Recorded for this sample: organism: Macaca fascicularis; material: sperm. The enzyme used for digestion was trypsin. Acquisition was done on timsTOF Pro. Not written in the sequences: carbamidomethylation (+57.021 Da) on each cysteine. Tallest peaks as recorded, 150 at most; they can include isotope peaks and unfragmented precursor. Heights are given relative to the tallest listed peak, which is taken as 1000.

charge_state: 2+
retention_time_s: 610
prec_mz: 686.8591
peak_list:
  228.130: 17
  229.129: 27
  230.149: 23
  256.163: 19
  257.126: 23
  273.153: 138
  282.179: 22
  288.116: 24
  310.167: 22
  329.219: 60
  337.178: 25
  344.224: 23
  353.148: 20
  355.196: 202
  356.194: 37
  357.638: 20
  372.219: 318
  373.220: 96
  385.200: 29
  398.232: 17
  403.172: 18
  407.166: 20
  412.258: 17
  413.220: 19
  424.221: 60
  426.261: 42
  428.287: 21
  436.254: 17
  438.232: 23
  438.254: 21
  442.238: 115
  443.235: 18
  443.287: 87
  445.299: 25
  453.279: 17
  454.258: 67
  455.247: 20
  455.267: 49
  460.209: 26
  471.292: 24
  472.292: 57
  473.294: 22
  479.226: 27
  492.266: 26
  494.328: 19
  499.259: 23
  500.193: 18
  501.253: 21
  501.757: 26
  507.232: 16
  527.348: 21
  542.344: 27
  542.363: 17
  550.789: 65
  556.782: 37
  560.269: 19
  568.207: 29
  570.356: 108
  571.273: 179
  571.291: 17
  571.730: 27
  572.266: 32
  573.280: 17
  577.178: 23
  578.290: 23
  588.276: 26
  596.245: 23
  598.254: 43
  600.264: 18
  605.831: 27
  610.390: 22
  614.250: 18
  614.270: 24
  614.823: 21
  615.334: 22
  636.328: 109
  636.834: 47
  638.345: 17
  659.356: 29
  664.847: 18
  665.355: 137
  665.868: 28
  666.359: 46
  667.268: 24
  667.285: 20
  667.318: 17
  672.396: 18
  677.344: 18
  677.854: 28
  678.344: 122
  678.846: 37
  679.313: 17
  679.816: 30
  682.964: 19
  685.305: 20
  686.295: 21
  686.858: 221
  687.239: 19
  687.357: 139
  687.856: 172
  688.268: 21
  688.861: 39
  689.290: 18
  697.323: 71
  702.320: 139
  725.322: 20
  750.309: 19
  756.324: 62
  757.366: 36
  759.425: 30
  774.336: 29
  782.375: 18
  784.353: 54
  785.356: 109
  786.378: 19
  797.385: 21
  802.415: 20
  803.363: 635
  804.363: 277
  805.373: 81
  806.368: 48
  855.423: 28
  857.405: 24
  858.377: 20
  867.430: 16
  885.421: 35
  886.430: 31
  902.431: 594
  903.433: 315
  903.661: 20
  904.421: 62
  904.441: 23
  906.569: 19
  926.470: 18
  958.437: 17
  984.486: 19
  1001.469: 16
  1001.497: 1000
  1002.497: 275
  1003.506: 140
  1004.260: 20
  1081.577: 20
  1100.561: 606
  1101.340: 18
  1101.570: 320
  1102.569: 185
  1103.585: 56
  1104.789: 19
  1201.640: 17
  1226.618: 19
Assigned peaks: y9 1001.497, y7 803.363, y10 1100.561, y8 902.431, y10 isotope 1101.570, b3 372.219, y8 isotope 903.433, y7 isotope 804.363, y9 isotope 1002.497, p++ 686.858, b3-NH3 355.196, y10 2nd isotope 1102.569, y5 571.273, p++ 2nd isotope 687.856, y9 2nd isotope 1003.506, p++ isotope 687.357, y6 702.320, b2 273.153, p-NH3++ 678.344, y4 442.238, y11++ 636.328, y7-H2O 785.356, b5 570.356, b3 isotope 373.220, y7 2nd isotope 805.373, b4-NH3 454.258, y10++ 550.789, y4-H2O 424.221, y11++ isotope 636.834, p-NH3++ isotope 678.846, y8-NH3 885.421, y8-NH3 isotope 886.430, p-H2O++ 677.854, y9++ isotope 501.757, b4 471.292, b10++ 578.290, y8 2nd isotope 904.441, a3 344.224, y9++ 501.253, b11 1226.618, y9-NH3 984.486, a5 542.363, b4-H2O 453.279
Interpretation: TK(carb)VVVTMEHSAK
Confidence: fairly high, 90%
Modifications: carbamylation on K2 | Calculated monoisotopic mass: 1371.7180 Da | Backbone bonds with an ion: 10 of 11 | Order not shown by the fragments: H9-S10